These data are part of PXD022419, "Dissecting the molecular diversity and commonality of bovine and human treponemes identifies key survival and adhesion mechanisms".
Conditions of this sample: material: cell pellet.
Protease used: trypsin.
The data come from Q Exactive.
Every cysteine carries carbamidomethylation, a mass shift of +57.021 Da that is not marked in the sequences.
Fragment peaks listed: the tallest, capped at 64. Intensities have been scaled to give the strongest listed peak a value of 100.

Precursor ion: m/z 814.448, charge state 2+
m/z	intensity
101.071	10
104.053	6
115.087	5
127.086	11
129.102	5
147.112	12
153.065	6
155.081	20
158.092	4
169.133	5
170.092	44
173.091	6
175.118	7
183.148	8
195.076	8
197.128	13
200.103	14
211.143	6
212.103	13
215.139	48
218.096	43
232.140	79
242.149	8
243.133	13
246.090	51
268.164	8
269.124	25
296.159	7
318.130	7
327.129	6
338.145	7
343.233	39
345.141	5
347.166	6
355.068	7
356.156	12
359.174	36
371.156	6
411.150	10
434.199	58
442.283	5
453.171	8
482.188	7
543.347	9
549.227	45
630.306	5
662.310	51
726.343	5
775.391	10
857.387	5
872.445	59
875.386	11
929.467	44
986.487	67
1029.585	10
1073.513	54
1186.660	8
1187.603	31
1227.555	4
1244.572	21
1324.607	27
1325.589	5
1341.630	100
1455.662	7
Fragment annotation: 101.071 is Imm-Q; 129.102 is y(1)-H2O; 147.112 is y(1); 215.139 is a(2); 243.133 is b(2); 296.159 is b(3)-H2O; 343.233 is y(3); 543.347 is y(5); 1186.660 is y(12)
Top hit: EIAQGTGDLTVSLPVK
Probability correct: 90%
Mods: none
Chemical formula: C71H122N18O25
Matched intensity: 12%
Cleavages seen: 5 of 15
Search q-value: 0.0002
Source protein: Methyl-accepting chemotaxis protein (HMPREF9195_00141, A0AA87NTB4)
Looks chimeric with: NMIQTDTAINPGNSGGPLLDSDGR (3+, m/z 815.05): 175.118 is y(1); 232.140 is y(2); 246.090 is b(2); 347.166 is y(3); 359.174 is b(3); 434.199 is y(4); 549.227 is y(5); 662.310 is y(6); 775.391 is y(7); 872.445 is y(8); 875.386 is b(8); 929.467 is y(9); 986.487 is y(10); 1073.513 is y(11); 1341.630 is y(14)